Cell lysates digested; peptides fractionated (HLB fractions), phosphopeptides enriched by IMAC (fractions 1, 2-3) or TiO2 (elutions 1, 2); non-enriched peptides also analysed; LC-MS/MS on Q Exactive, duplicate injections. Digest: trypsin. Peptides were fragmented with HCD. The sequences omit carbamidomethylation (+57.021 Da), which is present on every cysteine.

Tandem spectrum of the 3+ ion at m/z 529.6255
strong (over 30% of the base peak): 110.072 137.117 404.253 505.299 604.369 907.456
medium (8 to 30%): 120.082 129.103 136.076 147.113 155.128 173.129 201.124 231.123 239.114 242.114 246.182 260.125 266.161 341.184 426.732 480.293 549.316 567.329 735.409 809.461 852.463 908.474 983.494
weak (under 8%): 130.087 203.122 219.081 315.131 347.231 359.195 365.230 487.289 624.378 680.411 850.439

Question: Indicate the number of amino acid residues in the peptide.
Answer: Its length is 15 residues.

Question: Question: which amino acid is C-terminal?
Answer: Lysine, symbol K.

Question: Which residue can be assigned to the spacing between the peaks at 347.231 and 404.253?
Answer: Gap of 57.022 observed, consistent with residue mass 57.021 for glycine (G).

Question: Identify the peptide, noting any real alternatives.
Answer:
* KHTLSIGDMVTGTVK: confident

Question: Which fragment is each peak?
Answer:
110.07 imm(H)
129.10 y_1-H2O
130.09 y_1-NH3
147.11 y_1
173.13 internal LS-CO
201.12 internal LS
239.11 internal HT
242.11 internal TGT-H2O
246.18 y_2
260.13 internal TGT
266.16 b_2
347.23 y_3
359.20 internal VTGT
404.25 y_4
426.73 b_8++
480.29 b_4
487.29 y_5-H2O
505.30 y_5
549.32 b_5-H2O
567.33 b_5
604.37 y_6
680.41 b_6
735.41 y_7
850.44 y_8
852.46 b_8
907.46 y_9
983.49 b_9